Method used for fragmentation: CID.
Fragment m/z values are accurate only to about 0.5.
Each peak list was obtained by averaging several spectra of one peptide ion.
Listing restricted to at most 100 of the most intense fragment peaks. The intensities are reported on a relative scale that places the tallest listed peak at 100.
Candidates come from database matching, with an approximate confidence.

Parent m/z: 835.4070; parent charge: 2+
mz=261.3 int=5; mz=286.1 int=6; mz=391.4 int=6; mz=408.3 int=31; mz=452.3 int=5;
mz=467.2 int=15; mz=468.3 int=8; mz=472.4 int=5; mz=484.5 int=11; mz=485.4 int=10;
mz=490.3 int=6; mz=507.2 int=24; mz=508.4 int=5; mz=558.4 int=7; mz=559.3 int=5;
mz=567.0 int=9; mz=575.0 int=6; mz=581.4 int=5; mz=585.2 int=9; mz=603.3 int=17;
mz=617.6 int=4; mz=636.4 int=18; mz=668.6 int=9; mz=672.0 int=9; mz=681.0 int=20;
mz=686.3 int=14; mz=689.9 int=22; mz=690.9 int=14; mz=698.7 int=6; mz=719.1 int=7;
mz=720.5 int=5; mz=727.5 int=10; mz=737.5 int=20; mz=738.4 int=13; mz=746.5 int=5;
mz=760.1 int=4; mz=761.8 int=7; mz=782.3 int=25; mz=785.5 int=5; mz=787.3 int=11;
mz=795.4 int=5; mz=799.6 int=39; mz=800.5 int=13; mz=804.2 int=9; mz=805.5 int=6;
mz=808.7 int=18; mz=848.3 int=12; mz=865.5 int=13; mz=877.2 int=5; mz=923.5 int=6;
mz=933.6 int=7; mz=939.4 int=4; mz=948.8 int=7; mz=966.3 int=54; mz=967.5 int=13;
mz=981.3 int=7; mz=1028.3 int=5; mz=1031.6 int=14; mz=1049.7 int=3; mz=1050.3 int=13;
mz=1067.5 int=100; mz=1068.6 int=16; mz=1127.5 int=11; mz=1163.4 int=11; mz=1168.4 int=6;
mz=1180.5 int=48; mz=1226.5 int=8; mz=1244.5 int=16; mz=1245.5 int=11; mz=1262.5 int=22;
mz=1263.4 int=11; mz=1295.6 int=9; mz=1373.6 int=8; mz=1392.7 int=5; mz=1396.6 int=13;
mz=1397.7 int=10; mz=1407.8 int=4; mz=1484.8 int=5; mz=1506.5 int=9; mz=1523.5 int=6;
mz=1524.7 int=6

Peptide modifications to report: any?
No.

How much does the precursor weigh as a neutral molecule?
(m/z − 1.00728) × 2 = 1668.799 Da.

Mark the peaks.
261.3,y2 +NK
408.3,y3 +F
507.2,y4 +V
636.4,y5 +E
737.5,y6 +T
865.5,y7 +Q
966.3,y8 +T
1067.5,y9 +T
1180.5,y10 +L
1295.6,y11 +D
1396.6,y12 +T
603.3,b5
805.5,b7 +TT
933.6,b8 +Q
1163.4,b10 +TE
1262.5,b11 +V
1523.5,b13 +FN
848.3,y7-NH3
585.2,b5-H2O
686.3,b6-H2O
787.3,b7-H2O
1244.5,b11-H2O
1392.7,b12-NH3
1506.5,b13-NH3
508.4,y4 13C
1068.6,y9 13C
1263.4,b11 13C
1397.7,y12 13C
1524.7,b13 13C

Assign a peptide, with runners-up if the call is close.
WSTDLTTQTEVFNK 0.99

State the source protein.
Nucleoporin nsp1 (nsp1, Q10168), residues 431 to 444.